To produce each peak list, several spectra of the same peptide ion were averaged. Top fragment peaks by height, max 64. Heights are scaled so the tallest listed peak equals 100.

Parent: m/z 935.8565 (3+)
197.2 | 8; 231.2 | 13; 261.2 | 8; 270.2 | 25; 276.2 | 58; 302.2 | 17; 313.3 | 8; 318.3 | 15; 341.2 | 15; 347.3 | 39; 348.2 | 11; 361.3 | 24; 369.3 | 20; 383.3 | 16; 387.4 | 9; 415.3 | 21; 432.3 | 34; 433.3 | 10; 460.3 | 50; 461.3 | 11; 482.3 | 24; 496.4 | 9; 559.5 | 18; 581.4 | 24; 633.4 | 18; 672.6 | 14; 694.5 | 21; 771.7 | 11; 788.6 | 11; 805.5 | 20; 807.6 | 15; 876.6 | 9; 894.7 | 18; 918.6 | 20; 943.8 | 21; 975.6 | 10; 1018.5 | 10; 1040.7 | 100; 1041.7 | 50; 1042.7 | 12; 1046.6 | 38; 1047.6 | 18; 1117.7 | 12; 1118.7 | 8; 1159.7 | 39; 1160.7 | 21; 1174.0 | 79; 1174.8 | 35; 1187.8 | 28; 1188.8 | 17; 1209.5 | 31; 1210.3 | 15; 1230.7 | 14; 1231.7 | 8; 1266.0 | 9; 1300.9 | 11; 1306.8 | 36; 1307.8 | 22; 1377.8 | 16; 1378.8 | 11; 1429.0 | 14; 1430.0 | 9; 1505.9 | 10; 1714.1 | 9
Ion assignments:
y_3 347.3
y_5 559.5
y_6 672.6
y_7 771.7
y_9 943.8
y_10 1040.7
y_11 1187.8
y_12 1300.9
y_14 1429.0
y_17 1714.1
y_24(2+) 1209.5
y_25(2+) 1266.0
b_3 276.2
b_14 1377.8
b_16 1505.9
a_4 361.3
a_5 432.3
y_4 or b_5 460.3
y_20(2+) or b_21(2+) 1018.5
y_23(2+) or b_24(2+) 1174.0
y_10+i 1041.7
y_11+i 1188.8
b_14+i 1378.8
y_14+i 1430.0
Call: AGFLAPVDALHGDIGALFPGDVLVILSK [99%]
Modifications: none; Stretches of unproven order: A1-F3, A5-H11, G12-I14, G15-A16, G20-D21, V24-I25, L26-K28

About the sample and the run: organism=Zea mays. Fragmentation: HCD. Low-resolution MS/MS; allow 0.5 m/z on fragment masses.